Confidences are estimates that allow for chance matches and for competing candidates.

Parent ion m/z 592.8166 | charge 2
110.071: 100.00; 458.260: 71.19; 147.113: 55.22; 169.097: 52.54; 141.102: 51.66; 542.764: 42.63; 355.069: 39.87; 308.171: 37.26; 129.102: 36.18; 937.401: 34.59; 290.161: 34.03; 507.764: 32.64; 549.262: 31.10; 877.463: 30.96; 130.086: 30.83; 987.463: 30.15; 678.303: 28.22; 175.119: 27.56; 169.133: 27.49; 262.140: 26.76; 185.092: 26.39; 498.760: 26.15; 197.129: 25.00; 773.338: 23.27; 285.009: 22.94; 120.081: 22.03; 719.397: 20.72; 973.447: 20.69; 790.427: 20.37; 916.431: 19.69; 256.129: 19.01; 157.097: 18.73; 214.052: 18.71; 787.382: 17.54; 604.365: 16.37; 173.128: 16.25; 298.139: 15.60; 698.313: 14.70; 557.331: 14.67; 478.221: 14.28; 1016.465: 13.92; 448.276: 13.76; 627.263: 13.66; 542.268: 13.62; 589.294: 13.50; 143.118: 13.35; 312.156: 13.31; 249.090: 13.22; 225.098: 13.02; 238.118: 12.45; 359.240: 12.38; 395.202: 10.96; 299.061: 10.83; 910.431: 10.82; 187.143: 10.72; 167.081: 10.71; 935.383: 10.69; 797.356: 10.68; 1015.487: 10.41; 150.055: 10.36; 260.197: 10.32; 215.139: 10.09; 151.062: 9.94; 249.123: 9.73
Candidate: GLHSAN[Deamidated]GVSTIK
Confidence: 99%
Modifications: deamidation on N6
Theoretical neutral mass: 1183.6197 Da
Backbone bonds with an ion: 8 of 11
Neutral mass: 1183.619 Da
Residues the ladder does not order: G1-L2, G7-V8, S9-T10
Labelled peaks:
147.113  y1
260.197  y2
448.276  y4
604.365  y6
719.397  y7
790.427  y8
877.463  y9
507.764  y10++
308.171  b3
395.202  b4
129.102  y1-H2O
130.086  y1-NH3
498.760  y10-H2O++
290.161  b3-H2O
143.118  a2
110.071  Imm-H

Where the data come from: The sample was sourced from Drosophila melanogaster. The protein sample was treated with trypsin for digestion. MS/MS on Q Exactive, fragmentation by HCD.